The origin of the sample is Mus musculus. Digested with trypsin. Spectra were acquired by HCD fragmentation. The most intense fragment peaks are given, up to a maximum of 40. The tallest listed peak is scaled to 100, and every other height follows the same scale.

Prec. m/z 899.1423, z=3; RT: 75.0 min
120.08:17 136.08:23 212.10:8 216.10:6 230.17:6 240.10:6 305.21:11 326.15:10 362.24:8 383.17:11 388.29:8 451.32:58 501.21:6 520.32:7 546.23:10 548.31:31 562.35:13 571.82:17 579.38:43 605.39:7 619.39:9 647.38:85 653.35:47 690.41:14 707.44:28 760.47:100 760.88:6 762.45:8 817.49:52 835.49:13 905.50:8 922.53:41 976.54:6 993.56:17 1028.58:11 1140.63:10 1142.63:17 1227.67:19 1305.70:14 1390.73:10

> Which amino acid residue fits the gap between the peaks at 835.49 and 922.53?
The peaks are 87.04 apart, matching serine (S) with residue mass 87.03.

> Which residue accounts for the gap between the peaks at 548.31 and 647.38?
Delta = 99.07; match: valine (V) (residue mass 99.07).

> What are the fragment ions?
m/z 451.32: y1
m/z 579.38: y2
m/z 707.44: y3
m/z 835.49: y4
m/z 922.53: y5
m/z 993.56: y6
m/z 1140.63: y7
m/z 1227.67: y8
m/z 1390.73: y9
m/z 362.24: b1
m/z 548.31: b2
m/z 647.38: b3
m/z 760.47: b4
m/z 817.49: b5
m/z 1028.58: b7
m/z 1142.63: b8
m/z 1305.70: b9
m/z 562.35: y2-NH3
m/z 690.41: y3-NH3
m/z 905.50: y5-NH3
m/z 976.54: y6-NH3
m/z 520.32: a2
m/z 619.39: a3
m/z 212.10: internal PN
m/z 216.10: internal SQ
m/z 326.15: internal PNN
m/z 383.17: internal GPNN
m/z 120.08: F immonium
m/z 136.08: Y immonium
m/z 305.21: whole tag

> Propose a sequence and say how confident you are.
[TMTpro]-GWVLGPNNYYSFASQQQK[TMTpro]
Reliability: near certain, 99%
Not ruled out: none

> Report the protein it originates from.
26S proteasome non-ATPase regulatory subunit 8 (Psmd8, Q9CX56), residues 310 to 327.

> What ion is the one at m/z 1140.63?
Peak m/z 1140.63 -> y7: the last 7 residues (FASQQQK), charge 1+.